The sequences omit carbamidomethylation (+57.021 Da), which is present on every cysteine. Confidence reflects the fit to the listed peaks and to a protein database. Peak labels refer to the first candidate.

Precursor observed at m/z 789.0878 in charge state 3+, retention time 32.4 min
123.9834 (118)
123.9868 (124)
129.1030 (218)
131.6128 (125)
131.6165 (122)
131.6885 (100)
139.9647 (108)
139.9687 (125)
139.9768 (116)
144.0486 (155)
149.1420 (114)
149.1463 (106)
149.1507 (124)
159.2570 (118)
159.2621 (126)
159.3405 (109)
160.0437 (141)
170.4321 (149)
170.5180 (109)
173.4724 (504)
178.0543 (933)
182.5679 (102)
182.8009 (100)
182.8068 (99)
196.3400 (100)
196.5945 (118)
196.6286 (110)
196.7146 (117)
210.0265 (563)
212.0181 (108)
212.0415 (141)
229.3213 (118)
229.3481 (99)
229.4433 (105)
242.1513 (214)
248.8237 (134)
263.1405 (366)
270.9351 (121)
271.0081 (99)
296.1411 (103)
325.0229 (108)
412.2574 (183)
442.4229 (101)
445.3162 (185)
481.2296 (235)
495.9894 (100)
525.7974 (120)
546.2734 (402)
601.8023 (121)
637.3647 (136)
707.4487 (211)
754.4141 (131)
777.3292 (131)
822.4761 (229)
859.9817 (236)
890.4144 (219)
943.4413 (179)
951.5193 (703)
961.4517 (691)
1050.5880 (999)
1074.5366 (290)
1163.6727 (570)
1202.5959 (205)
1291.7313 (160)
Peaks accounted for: 1050.5880 is y9, 951.5193 is y8, 961.4517 is b9, 1163.6727 is y10, 263.1405 is internal YV, 1074.5366 is b10, 481.2296 is b9^2, 822.4761 is y7, 890.4144 is b8, 129.1030 is y1-H2O, 242.1513 is internal LQ, 707.4487 is y6, 1202.5959 is b11, 445.3162 is y4, 943.4413 is b9-H2O, 1291.7313 is y11, 637.3647 is y11-H2O^2, 777.3292 is b7, 601.8023 is b11^2, 525.7974 is y9^2
Putative IDs:
1) SDTKEESLALQIVEDYVGLKK: high
Modified residues: none
Theoretical neutral mass: 2364.2424 Da
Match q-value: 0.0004
Protein: Cobalt-precorrin-2 C20-methyltransferase (cobI, Q1Q3R7)
Position in protein: 38-58
Organism: Kuenenia stuttgartiensis
Neutral mass: 2364.242 Da
Order not shown by the fragments: S1-S7, Y16-V17, G18-K21

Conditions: The sample analysed here came from Candidatus Kuenenia stuttgartensis. Sample conditions: run type: fraction series; strain: CSTR1; material: cell extract; extract: size exclusion fraction F18 (0.5 mL); fraction: F18. Proteins were proteolysed with trypsin. Mass spectrometer: Orbitrap Fusion. Fragmentation method: HCD.